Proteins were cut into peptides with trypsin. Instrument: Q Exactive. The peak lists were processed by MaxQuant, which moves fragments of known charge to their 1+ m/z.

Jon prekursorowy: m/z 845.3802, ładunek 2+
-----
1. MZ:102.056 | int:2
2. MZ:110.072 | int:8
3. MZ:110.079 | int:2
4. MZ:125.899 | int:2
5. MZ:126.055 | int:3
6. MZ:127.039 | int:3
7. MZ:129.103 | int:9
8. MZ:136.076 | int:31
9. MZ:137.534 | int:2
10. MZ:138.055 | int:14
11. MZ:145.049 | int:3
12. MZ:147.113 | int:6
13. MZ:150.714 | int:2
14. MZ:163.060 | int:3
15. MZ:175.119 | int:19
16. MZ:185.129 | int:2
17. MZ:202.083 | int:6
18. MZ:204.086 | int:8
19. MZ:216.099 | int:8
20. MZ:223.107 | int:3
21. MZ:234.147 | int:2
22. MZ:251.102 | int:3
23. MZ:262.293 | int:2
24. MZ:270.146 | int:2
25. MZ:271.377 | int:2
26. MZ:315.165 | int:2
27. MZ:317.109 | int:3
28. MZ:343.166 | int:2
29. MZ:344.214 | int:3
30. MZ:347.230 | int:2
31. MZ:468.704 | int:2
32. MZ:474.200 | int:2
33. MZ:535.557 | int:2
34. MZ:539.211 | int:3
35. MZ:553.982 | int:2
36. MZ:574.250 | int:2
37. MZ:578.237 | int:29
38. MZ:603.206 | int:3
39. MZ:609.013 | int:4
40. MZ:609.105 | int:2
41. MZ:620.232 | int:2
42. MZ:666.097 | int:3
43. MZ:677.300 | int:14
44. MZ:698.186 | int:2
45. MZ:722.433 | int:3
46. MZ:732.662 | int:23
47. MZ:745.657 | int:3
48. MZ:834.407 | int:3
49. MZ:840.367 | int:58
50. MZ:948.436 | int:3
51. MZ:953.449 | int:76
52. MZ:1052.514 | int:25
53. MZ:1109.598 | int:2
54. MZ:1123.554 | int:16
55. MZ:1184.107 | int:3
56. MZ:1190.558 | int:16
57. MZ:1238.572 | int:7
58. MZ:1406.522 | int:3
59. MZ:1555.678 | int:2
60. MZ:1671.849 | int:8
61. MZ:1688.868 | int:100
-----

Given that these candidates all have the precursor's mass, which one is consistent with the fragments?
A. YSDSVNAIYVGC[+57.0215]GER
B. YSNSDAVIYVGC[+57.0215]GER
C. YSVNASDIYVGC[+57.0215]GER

Candidate B, YSNSDAVIYVGC[+57.0215]GER. b and y ions matched: 6 for A, 9 for B and 6 for C.

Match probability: 99%
What each peak is:
102.06,imm. E
136.08,imm. Y
175.12,y1
202.08,internal SN
223.11,a2
251.10,b2
317.11,internal NSD
343.17,y3-H2O
578.24,y5
620.23,b6-H2O
677.30,y6
840.37,y7
953.45,y8
1052.51,y9
1123.55,y10
1238.57,y11